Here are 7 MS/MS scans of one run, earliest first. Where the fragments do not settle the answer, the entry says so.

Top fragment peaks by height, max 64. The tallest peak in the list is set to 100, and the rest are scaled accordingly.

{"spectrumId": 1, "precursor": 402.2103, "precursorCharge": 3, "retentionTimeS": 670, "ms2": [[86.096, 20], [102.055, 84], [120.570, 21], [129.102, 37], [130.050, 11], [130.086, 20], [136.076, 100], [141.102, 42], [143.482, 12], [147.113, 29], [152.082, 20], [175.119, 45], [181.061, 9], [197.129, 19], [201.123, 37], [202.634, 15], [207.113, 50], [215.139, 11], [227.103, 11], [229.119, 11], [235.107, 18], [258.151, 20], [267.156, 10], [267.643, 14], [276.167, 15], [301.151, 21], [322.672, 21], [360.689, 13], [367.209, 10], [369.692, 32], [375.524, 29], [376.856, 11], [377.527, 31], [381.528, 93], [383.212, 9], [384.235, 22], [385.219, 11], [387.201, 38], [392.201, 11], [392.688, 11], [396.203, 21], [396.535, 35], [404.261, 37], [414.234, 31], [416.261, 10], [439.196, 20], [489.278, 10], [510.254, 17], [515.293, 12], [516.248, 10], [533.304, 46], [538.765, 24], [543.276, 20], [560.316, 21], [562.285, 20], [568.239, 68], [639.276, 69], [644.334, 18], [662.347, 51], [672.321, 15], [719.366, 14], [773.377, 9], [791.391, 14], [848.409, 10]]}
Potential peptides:
1. KD[+57.0215]LEEETRK	35%
2. K[+57.0215]DLEEETRK	30%
3. [+57.0215]-KDLEEETRK	10%
4. none of these	25%
Same sequence; the site is what is uncertain.
Labelled peaks (best match):
ion	m/z
y1	147.113
y3	404.261
y3²⁺	202.634
y4	533.304
y4²⁺	267.156
y5	662.347
y6	791.391
y6²⁺	396.203
y8²⁺	538.765
b2	301.151
b3	414.234
b4	543.276
b5	672.321
y1-H2O	129.102
y1-NH3	130.086
y4-H2O	515.293
y4-H2O²⁺	258.151
y5-H2O	644.334
y5-H2O²⁺	322.672
y6-H2O	773.377
parent-NH3³⁺	396.535
internal-ETR	387.201
imm L/I	86.096
imm E	102.055

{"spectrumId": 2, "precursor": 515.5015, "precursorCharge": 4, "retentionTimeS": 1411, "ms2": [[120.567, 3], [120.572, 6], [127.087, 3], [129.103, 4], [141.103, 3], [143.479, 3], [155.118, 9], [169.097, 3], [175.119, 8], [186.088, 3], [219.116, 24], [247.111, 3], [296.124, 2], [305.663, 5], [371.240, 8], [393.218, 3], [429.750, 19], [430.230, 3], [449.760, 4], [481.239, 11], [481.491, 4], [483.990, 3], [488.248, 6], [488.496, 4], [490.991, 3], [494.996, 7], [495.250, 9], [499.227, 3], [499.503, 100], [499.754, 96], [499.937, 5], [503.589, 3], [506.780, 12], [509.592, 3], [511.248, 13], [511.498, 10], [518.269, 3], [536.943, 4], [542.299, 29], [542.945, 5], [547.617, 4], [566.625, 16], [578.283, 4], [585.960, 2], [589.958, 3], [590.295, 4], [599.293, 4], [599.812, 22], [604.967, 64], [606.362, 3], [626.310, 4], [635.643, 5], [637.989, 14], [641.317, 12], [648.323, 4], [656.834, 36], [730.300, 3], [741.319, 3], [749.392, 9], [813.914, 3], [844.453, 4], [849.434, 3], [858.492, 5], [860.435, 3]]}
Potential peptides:
1. M[+15.9949]VDAEK[+57.0215]NDANIREEPVR	70%
2. none of these	30%
Labelled peaks:
ion	m/z
y1	175.119
y3	371.240
y6²⁺	393.218
y7²⁺	449.760
y8²⁺	506.780
y9²⁺	542.299
y10²⁺	599.812
y11²⁺	656.834
y12²⁺	749.392
y13²⁺	813.914
y13³⁺	542.945
y14²⁺	849.434
y14³⁺	566.625
y15³⁺	604.967
y16³⁺	637.989
b2	247.111
y11-NH3²⁺	648.323
a2	219.116
parent-CH4SO⁴⁺	499.503
parent-NH3⁴⁺	511.248
internal-AN	186.088
parent-CH4SO⁴⁺ 13C	499.754
parent-NH3⁴⁺ 13C	511.498

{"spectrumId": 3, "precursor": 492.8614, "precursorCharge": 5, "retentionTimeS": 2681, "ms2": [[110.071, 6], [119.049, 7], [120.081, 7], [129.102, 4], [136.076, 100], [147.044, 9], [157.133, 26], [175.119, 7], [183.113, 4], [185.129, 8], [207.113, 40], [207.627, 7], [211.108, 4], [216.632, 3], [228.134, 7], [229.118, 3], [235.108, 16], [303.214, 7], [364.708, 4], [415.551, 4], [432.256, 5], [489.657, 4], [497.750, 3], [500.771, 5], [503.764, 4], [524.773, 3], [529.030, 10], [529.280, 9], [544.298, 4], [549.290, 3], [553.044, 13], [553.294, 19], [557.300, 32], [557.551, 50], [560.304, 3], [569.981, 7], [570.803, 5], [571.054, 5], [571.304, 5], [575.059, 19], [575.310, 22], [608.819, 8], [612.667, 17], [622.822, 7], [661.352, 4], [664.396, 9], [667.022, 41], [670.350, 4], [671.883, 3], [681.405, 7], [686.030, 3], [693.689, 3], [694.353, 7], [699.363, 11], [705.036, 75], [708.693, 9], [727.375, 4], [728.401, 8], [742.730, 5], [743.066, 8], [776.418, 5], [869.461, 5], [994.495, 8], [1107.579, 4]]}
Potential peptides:
1. YALNYQRPPLHIDK[+57.0215]FDEKR	50%
2. YALNYQRPPLHID[+57.0215]KFDEKR	20%
3. none of these	30%
Same sequence; the site is what is uncertain.
Labelled peaks (best match):
ion	m/z
y1	175.119
y2	303.214
y3	432.256
y3²⁺	216.632
y5	694.353
y7	994.495
y7²⁺	497.750
y8	1107.579
y9²⁺	622.822
y9³⁺	415.551
y12²⁺	776.418
y13³⁺	569.981
y14³⁺	612.667
y15³⁺	667.022
y16³⁺	705.036
y17³⁺	742.730
b2	235.108
b8²⁺	503.764
y3-H2O²⁺	207.627
a2	207.113
internal-AL-CO	157.133
internal-AL	185.129
internal-LN	228.134
internal-ID	229.118
imm H	110.071
imm F	120.081
imm Y	136.076
y17³⁺ 13C	743.066

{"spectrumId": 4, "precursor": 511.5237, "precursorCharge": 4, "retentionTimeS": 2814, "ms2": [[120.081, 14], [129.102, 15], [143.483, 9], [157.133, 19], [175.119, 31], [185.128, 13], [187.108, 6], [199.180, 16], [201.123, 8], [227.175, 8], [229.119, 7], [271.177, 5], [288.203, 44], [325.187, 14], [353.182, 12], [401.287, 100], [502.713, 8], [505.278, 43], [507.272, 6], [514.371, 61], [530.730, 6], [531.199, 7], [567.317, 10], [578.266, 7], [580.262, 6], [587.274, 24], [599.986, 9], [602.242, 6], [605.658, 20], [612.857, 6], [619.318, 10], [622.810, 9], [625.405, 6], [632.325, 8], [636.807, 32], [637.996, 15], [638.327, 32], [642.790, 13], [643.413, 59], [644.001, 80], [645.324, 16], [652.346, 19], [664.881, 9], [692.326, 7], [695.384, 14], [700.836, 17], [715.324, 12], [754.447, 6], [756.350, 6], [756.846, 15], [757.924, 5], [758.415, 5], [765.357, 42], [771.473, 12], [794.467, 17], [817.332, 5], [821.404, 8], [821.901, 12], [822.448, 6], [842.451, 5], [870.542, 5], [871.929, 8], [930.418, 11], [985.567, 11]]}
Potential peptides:
1. IDDK[+57.0215]DASQKDVQELLLR	40%
2. IDD[+57.0215]KDASQKDVQELLLR	15%
3. IDDKD[+57.0215]ASQKDVQELLLR	10%
4. [+57.0215]-IDDKDASQKDVQELLLR	5%
5. none of these	30%
Same sequence; the site is what is uncertain.
Labelled peaks (best match):
ion	m/z
y1	175.119
y2	288.203
y3	401.287
y4	514.371
y5	643.413
y6	771.473
y7	870.542
y8	985.567
y11²⁺	664.881
y14³⁺	567.317
y15³⁺	605.658
y16³⁺	644.001
b2	229.119
b6	715.324
b8	930.418
b10²⁺	587.274
b11²⁺	636.807
b12²⁺	700.836
b13²⁺	765.357
b14²⁺	821.901
y2-NH3	271.177
y5-H2O	625.405
y6-NH3	754.447
y10-NH3²⁺	612.857
b10-H2O²⁺	578.266
b12-NH3²⁺	692.326
b13-H2O²⁺	756.350
b13-NH3²⁺	756.846
a2	201.123
parent-NH3⁴⁺	507.272
internal-LL-CO	199.180
internal-LL	227.175

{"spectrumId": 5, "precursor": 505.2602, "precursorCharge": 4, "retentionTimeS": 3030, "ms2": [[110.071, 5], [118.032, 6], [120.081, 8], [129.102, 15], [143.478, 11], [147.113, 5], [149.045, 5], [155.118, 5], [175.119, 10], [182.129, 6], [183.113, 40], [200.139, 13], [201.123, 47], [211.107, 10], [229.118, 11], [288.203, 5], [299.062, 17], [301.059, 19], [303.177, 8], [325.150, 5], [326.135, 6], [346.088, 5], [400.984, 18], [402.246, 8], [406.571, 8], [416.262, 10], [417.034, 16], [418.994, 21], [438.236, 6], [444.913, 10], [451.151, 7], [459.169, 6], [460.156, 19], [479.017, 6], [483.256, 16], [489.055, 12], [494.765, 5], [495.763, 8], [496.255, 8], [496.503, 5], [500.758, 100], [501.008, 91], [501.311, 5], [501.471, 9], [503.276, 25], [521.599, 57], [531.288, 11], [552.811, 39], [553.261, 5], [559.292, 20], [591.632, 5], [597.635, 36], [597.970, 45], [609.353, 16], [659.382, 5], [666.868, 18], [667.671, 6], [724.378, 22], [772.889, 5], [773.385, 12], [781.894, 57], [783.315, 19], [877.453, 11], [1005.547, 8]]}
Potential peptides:
1. QVDLDDDIVKW[+31.9898]KDIQR	90%
Labelled peaks:
ion	m/z
y1	175.119
y2	303.177
y3	416.262
y4	531.288
y5	659.382
y6	877.453
y7	1005.547
y7²⁺	503.276
y8²⁺	552.811
y9²⁺	609.353
y9³⁺	406.571
y10²⁺	666.868
y10³⁺	444.913
y11²⁺	724.378
y11³⁺	483.256
y12²⁺	781.894
y12³⁺	521.599
y13³⁺	559.292
y14³⁺	597.635
y7-NH3²⁺	494.765
y12-H2O²⁺	772.889
y12-NH3²⁺	773.385
b2-NH3	211.107
b3-H2O	325.150
b3-NH3	326.135
b4-H2O	438.236
b5-H2O	553.261
b7-H2O	783.315
a2	200.139
parent-H2O⁴⁺	500.758
parent-NH3⁴⁺	501.008
internal-DL-CO	201.123
internal-DL	229.118
internal-DDD	346.088
internal-DLDD	459.169
y14³⁺ 13C	597.970

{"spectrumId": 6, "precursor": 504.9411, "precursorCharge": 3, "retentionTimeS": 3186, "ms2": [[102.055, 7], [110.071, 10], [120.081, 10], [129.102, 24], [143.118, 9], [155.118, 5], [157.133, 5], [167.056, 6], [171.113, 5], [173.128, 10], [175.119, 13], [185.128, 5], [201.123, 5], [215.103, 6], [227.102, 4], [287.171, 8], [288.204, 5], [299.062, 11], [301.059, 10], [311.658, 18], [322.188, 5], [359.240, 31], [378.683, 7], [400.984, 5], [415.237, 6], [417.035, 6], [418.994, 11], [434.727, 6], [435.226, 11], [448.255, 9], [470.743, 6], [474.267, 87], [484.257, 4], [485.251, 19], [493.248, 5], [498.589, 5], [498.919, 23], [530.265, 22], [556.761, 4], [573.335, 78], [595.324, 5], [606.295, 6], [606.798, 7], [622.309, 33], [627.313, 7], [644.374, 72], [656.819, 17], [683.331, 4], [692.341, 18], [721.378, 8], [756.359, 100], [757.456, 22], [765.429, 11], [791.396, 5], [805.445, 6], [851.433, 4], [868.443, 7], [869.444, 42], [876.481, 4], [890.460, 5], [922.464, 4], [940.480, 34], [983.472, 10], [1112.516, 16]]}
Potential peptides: no confident match

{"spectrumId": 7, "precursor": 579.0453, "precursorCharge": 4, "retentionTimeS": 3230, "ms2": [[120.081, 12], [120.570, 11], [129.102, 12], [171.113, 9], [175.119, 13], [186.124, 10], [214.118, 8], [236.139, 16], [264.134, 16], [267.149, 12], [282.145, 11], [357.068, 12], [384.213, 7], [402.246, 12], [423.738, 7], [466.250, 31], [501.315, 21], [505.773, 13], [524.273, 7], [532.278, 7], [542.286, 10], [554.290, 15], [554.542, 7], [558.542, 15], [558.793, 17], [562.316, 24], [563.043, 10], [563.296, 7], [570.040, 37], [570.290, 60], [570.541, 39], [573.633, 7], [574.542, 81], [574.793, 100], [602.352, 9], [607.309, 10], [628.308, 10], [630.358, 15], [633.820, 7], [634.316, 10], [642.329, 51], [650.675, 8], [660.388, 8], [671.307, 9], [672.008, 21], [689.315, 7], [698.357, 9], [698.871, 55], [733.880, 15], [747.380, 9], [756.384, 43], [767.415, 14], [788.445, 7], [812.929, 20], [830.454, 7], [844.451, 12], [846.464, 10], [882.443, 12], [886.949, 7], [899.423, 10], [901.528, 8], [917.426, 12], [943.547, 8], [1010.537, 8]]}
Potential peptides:
1. [+42.0106]-EKIEM[+15.9949]LDLC[+57.0215]LKDHEVNIR	75%
2. none of these	25%
Labelled peaks:
ion	m/z
y1	175.119
y3	402.246
y4	501.315
y5	630.358
y6	767.415
y6²⁺	384.213
y7	882.443
y8	1010.537
y8²⁺	505.773
y9²⁺	562.316
y10²⁺	642.329
y11²⁺	698.871
y11³⁺	466.250
y12²⁺	756.384
y13²⁺	812.929
y15³⁺	634.316
y16³⁺	672.008
b4	542.286
b5	689.315
b7	917.426
y10-NH3²⁺	633.820
y12-H2O²⁺	747.380
b2-H2O	282.145
b4-H2O	524.273
b5-H2O	671.307
b7-H2O	899.423
parent-CH4SO⁴⁺	563.043
parent-H2O⁴⁺	574.542
parent-NH3⁴⁺	574.793
internal-VN-CO	186.124
internal-VN	214.118
parent-CH4SO⁴⁺ 13C	563.296

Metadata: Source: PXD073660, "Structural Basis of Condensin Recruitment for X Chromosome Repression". Sample origin: Caenorhabditis elegans. Sample conditions: treatment: BS3 cross-linking; dose: 0.5 mM BS3; extract: in-gel trypsin digest of cross-linked bands. Peptides were generated by digestion with trypsin. The peptides were measured on Orbitrap Ascend.